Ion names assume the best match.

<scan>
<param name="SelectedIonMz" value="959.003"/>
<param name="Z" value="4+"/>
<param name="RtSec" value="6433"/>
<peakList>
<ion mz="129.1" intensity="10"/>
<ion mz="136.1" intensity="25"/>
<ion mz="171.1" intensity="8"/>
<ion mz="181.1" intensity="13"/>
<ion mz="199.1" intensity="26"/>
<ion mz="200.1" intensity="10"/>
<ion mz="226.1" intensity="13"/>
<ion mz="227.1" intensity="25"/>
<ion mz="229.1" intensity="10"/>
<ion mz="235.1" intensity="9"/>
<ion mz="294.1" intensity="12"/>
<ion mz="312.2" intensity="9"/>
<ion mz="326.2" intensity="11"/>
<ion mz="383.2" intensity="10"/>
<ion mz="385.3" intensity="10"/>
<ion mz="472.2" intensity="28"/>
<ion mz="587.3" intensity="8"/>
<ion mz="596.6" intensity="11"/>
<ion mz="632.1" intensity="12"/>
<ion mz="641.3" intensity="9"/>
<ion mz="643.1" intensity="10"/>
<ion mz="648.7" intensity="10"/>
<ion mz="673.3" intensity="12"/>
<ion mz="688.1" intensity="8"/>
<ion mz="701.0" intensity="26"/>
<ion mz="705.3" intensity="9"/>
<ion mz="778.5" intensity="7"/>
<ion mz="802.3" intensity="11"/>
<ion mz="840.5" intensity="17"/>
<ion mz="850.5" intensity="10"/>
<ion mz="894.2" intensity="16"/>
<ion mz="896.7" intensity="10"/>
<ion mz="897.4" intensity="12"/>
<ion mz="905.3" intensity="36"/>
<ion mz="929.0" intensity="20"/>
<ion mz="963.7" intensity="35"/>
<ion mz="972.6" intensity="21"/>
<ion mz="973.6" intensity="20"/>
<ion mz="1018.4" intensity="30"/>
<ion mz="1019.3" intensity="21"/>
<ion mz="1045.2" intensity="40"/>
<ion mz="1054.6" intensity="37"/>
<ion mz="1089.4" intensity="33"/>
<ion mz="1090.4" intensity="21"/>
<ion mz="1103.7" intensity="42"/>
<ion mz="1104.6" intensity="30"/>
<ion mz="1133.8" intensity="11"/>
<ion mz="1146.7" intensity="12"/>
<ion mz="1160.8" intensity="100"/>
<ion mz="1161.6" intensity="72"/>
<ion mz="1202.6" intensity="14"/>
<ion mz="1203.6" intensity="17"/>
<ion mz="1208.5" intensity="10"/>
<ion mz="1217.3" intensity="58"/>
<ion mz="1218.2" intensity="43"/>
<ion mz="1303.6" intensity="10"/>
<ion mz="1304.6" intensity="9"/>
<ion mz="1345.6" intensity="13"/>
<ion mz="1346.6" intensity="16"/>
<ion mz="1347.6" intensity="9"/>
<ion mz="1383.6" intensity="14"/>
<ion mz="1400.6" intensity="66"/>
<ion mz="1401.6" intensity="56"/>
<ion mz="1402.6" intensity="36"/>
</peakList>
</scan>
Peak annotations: 1160.8 is b21^2, 1400.6 is y13, 1217.3 is b22^2, 1401.6 is y13+i, 1103.7 is b20^2, 1045.2 is b19-H2O^2, 905.3 is y8, 1089.4 is y10, 1018.4 is y9, 472.2 is y4, 199.1 is a2, 701.0 is y13^2, 136.1 is Y immonium, 227.1 is b2, 1019.3 is y9+i, 972.6 is b18^2, 1090.4 is y10+i, 929.0 is b17^2, 1383.6 is y13-NH3, 1202.6 is y11, 1345.6 is b12, 673.3 is b12^2, 294.1 is y5^2, 802.3 is y7, 326.2 is b3, 1208.5 is b22-NH3^2 or b22-H2O^2, 648.7 is b18^3, 1303.6 is y12, 385.3 is y3, 1304.6 is y12+i, 641.3 is b6, 688.1 is y6, 587.3 is y5, 778.5 is b14^2
Candidate peptides: {"LLVVTDPRADHQPITEASYVNIPTIALCNTDSPLR": "tentative, 40%", "LLVVTDPRADHQPLTEASYVNIPTIALCNTDSPLR": "tentative, 40%", "LLVVTDPRADHQPLTEASYVNLPTIALCNTDSPLR": "doubtful, 20%"}

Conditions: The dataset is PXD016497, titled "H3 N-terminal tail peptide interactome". The sample was sourced from Xenopus laevis. Recorded for this sample: material: egg extract; extract: biotinylated H3.3 N-terminal tail peptide pull-down, streptavidin beads. The proteins were cleaved with trypsin. Spectra were acquired by HCD fragmentation; the instrument was Orbitrap Fusion. Expect fragment mass errors of up to 0.5 m/z.